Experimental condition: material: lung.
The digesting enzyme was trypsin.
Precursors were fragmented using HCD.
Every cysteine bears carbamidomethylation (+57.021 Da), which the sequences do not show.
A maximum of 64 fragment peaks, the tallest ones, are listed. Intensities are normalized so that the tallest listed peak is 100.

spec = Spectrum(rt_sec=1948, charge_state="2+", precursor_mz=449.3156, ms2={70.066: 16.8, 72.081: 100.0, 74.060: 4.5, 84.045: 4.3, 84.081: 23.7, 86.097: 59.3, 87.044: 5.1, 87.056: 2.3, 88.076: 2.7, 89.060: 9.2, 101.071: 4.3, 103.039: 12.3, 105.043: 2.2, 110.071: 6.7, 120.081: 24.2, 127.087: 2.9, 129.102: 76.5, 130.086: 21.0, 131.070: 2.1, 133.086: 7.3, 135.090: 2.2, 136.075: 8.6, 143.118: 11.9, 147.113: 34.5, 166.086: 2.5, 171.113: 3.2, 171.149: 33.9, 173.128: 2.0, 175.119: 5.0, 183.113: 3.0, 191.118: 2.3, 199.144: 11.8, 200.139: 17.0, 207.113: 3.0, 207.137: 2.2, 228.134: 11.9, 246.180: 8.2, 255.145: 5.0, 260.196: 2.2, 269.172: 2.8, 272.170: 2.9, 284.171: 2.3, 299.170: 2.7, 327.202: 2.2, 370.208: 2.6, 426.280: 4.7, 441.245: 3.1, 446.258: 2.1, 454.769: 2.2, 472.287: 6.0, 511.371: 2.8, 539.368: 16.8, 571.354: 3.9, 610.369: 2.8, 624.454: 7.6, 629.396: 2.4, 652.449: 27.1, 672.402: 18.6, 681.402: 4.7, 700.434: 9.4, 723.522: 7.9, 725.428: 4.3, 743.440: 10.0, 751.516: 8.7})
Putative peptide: no reliable match
Measured neutral mass: 896.617 Da